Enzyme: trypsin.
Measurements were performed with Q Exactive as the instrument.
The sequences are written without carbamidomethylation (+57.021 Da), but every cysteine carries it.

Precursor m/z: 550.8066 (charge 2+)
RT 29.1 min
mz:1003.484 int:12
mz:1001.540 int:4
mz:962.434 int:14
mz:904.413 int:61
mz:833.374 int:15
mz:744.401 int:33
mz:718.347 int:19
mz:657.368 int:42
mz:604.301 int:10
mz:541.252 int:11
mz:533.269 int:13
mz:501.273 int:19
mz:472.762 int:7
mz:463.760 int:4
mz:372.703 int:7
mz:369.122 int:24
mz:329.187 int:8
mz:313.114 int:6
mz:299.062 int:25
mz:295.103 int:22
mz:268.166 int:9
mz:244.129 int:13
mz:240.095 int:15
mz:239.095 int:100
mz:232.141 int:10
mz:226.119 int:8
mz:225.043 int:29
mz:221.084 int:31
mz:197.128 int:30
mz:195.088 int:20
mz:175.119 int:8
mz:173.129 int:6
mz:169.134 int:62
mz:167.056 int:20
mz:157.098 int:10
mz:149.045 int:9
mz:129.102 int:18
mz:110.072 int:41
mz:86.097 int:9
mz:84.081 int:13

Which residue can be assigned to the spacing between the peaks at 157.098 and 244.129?
That is a gap of 87.031, so it matches serine (S) (residue mass 87.032).

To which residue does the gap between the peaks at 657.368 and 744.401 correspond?
Gap 87.033: serine (S), residue mass 87.032.

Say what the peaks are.
84.081 imm. K-NH3 | 86.097 imm. L/I | 129.102 a2 | 157.098 b2 | 226.119 b3-H2O | 244.129 b3 | 329.187 y5 2+ | 372.703 y6 2+ | 463.760 y8-H2O 2+ | 472.762 y8 2+ | 501.273 y9 2+ | 657.368 y5 | 744.401 y6 | 1001.540 y9

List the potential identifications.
{"VGSLSPQERK": "firm"}

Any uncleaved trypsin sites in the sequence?
The missed-cleavage count is 1, with no cut after R9.

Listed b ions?
b2 and b3.

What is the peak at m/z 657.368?
The ion y5 gives the peak at m/z 657.368; it corresponds to the last 5 residues (PQERK), charge 1+.